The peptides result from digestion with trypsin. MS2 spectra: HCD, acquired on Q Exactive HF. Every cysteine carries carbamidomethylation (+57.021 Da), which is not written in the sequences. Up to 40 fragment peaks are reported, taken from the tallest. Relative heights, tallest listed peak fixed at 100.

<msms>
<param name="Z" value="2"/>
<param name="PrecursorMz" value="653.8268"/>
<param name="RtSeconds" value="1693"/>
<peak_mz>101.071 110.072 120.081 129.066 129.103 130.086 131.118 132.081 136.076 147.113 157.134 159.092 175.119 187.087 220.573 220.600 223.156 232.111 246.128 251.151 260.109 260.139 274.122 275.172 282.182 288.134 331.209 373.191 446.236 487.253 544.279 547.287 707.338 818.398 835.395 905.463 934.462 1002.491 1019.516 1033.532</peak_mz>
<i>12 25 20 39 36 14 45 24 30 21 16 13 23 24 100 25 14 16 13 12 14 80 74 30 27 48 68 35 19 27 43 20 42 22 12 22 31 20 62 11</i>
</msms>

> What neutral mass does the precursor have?
The neutral mass is 1305.639 Da, from (m/z − 1.00728) × 2.

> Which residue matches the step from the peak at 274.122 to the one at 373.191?
The separation is 99.069, consistent with valine (V) at residue mass 99.068.

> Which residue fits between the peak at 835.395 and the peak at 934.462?
Measured gap 99.067 versus residue mass 99.068: a match to valine (V).

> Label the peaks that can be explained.
274.122 [b2] | 544.279 [y6] | 707.338 [y7] | 129.103 [y1-H2O] | 373.191 [b3] | 934.462 [y9] | 136.076 [Y immonium] | 275.172 [y3] | 487.253 [y5] | 147.113 [y1] | 130.086 [y1-NH3] | 246.128 [a2] | 101.071 [Q immonium] | 835.395 [y8] | 1033.532 [y10]

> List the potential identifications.
LCVVQYGPDAGK (confidence 99%)

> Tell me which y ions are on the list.
y1, y3, y5, y6, y7, y8, y9 and y10.